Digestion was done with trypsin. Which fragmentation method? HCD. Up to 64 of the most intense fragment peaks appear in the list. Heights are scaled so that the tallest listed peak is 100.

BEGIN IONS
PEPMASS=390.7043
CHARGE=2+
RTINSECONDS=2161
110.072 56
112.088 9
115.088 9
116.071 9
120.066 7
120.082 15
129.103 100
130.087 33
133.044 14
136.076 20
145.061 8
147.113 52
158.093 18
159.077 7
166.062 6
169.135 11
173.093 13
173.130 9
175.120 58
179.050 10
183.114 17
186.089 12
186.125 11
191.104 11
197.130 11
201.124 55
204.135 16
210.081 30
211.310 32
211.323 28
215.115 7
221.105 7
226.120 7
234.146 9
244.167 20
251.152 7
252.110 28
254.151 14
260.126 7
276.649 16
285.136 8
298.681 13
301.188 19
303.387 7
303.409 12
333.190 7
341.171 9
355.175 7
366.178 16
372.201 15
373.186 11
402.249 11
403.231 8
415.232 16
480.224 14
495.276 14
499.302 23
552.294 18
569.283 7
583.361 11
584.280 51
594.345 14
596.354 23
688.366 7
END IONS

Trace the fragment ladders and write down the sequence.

With a charge of 2+, the precursor at m/z 390.7043 amounts to 779.394 Da as a neutral molecule.

y-ion series, C-terminus onward, starting at 19.018 (water plus a proton):
y1 147.113: +128.095 = K
y2 204.135: +57.022 = G
y3 301.188: +97.053 = P
y4 415.232: +114.044 = N
y5 552.294: +137.062 = H
From the final y ion to the whole peptide (MH+): 228.11 = possibly D + L/I, or E + V, or M + P

b ladder (N-terminus first), start = proton (1.007):
b? 366.178: +365.171 = a stretch that the mass alone does not identify
b? 480.224: +114.046 = N
Step from the final b ion to the whole peptide (MH+ - H2O): 282.17 = a stretch that the mass alone does not identify

These steps get as far as {228.11}HNPGK, leaving the gaps open.

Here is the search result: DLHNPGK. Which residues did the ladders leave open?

The gap of 228.11 is DL, calculated 228.111.
Total: 779.393 Da calculated, 779.394 Da from the precursor.

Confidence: confident
Annotated peaks: y1-H2O (129.10), Imm-H (110.07), a2 (201.12), y1 (147.11), y1-NH3 (130.09), y3 (301.19), y5 (552.29), y5++ (276.65), y4 (415.23), b3 (366.18), y2 (204.14), b4 (480.22), y2-H2O (186.13), y6++ (333.19)